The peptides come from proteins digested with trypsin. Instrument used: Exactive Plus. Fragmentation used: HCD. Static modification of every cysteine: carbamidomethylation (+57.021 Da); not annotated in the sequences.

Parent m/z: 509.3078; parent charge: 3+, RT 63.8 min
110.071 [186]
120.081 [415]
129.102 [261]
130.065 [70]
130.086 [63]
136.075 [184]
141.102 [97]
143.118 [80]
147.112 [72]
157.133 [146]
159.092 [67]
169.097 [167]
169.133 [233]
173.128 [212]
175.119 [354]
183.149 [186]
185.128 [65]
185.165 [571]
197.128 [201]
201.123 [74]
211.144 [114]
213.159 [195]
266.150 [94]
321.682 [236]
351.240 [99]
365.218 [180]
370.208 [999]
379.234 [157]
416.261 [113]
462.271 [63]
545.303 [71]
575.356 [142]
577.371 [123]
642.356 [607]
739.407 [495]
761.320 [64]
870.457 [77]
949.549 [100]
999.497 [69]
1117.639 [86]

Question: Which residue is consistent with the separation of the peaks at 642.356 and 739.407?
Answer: The separation is 97.051, consistent with proline (P) at residue mass 97.053.

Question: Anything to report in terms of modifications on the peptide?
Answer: The answer is no.

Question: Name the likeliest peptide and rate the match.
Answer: VLPVPAPLPPELAGR (prob. 99%)

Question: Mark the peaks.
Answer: y7^2+ at 370.21, y6 at 642.36, a2 at 185.17, y7 at 739.41, y1 at 175.12, y6^2+ at 321.68, int(PV-CO) at 169.13, int(PV) at 197.13, b2 at 213.16, int(LP-CO) at 183.15, int(PVPA) at 365.22, int(PA) at 169.10, int(PAPL) at 379.23, int(LA-CO) at 157.13, int(PVPAPL) at 575.36, b6 at 577.37, int(LP) at 211.14, y4 at 416.26, y9 at 949.55, int(PA-CO) at 141.10, int(PAP) at 266.15, y11 at 1117.64, y5 at 545.30, int(LA) at 185.13, int(PVPAP) at 462.27

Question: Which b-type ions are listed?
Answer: b2 and b6.

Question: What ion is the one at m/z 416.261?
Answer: The ion at m/z 416.261 is y4, corresponding to the last 4 residues (LAGR), charge 1+.

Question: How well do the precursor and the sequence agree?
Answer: The error is -0.8 ppm relative to the theoretical m/z of 509.3082.